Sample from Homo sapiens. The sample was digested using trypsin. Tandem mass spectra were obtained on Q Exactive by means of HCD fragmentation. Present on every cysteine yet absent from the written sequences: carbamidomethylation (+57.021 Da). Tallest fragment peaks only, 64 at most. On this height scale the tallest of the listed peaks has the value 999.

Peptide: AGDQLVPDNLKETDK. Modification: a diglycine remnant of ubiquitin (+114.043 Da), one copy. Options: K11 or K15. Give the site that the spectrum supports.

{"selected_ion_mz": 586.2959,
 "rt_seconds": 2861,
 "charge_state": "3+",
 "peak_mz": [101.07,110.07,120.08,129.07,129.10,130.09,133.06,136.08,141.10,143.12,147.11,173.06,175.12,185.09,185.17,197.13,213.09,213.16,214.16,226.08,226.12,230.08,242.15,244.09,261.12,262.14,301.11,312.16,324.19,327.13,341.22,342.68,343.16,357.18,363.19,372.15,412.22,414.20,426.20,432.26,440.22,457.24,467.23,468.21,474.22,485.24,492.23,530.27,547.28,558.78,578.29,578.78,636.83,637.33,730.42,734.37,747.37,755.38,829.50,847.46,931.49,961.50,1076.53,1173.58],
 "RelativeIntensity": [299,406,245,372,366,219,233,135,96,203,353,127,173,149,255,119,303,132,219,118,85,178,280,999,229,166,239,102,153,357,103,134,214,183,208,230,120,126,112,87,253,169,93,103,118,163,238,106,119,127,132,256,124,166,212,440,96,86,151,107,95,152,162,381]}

The modification must be on K11, not on K15, to fit y1 at 147.11, y3 at 363.19 and y4 at 492.23. The site is K11: AGDQLVPDNLK[+114.0429]ETDK.

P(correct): 99%
Matched peaks:
147.11	y1
262.14	y2
363.19	y3
492.23	y4
734.37	y5
847.46	y6
961.50	y7
1076.53	y8
1173.58	y9
636.83	y10++
129.07	b2
244.09	b3
372.15	b4
485.24	b5
129.10	y1-H2O
130.09	y1-NH3
474.22	y4-H2O
578.29	y9-H2O++
578.78	y9-NH3++
226.08	b3-H2O
467.23	b5-H2O
468.21	b5-NH3
101.07	a2
457.24	a5
173.06	internal GD
185.09	internal PD-CO
185.17	internal LV-CO
197.13	internal VP
213.09	internal PD
213.16	internal LV
214.16	internal QL-CO
230.08	internal DN
242.15	internal QL
301.11	internal GDQ
312.16	internal VPD
327.13	internal PDN
341.22	internal QLV
343.16	internal DNL
357.18	internal DQL
414.20	internal GDQL
426.20	internal VPDN
440.22	internal PDNL
637.33	y10++ M+1